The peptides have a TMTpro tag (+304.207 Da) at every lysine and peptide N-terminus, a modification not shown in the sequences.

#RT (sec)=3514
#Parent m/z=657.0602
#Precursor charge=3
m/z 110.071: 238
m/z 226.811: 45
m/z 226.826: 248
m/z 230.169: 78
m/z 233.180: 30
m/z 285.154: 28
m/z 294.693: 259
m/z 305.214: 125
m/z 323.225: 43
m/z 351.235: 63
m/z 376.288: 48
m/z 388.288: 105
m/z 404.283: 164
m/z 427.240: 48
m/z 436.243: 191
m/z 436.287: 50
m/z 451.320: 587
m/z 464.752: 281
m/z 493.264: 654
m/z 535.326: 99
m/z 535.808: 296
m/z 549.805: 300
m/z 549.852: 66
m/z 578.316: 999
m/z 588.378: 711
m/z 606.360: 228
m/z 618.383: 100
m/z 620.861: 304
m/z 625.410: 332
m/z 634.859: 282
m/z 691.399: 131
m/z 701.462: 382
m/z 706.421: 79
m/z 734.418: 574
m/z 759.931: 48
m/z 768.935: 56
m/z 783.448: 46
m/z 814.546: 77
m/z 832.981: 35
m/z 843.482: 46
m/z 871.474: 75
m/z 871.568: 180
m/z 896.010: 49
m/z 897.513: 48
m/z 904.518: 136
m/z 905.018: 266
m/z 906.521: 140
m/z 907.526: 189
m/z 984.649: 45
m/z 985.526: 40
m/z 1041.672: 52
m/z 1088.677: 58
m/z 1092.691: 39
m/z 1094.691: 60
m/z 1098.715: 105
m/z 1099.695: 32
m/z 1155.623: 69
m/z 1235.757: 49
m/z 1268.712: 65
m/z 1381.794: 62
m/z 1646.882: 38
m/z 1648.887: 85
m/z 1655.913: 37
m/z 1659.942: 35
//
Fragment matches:
| m/z | ion |
|---|---|
| 110.07 | immonium H |
| 285.15 | GGLG internal |
| 294.69 | y2^2+ |
| 305.21 | whole tag |
| 351.24 | y3^2+ |
| 376.29 | a1 |
| 404.28 | b1 |
| 427.24 | b5-18^2+ |
| 436.24 | b5^2+ |
| 436.29 | y5^2+ |
| 451.32 | y1 |
| 464.75 | b6^2+ |
| 493.26 | b7^2+ |
| 535.33 | b2 |
| 549.81 | b8^2+ |
| 549.85 | y8^2+ |
| 578.32 | b9^2+ |
| 588.38 | y2 |
| 606.36 | b3 |
| 618.38 | y9^2+ |
| 634.86 | b10^2+ |
| 691.40 | b11^2+ |
| 701.46 | y3 |
| 706.42 | a4 |
| 734.42 | b4 |
| 759.93 | b12^2+ |
| 783.45 | y12^2+ |
| 814.55 | y4 |
| 843.48 | a5 |
| 871.47 | b5 |
| 871.57 | y5 |
| 984.65 | y6 |
| 985.53 | b7 |
| 1041.67 | y7 |
| 1155.62 | b9 |
| 1235.76 | y9 |
| 1268.71 | b10 |
| 1381.79 | b11 |
Proposed sequence: VMAQHGGLGIIHK
Estimated confidence: 99%
PTMs: only the fixed ones
Error: -0.0 ppm
Bond coverage: 12 of 12
Source protein: Inosine-5'-monophosphate dehydrogenase (guaB, Q6MLD1)
Position in protein: 60-72
Protein's organism: Bdellovibrio bacteriovorus
Precursor neutral mass: 1968.159 Da

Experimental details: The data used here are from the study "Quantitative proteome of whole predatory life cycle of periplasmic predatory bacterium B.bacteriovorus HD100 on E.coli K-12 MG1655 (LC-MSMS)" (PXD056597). The material is from Bdellovibrio bacteriovorus HD100. Recorded for this sample: strain: HD100 and K-12 MG1655; material: cell pellet; genotype: wild type; medium: Ca/HEPES buffer. Cleavage enzyme: trypsin. Instrument | Orbitrap Fusion Lumos.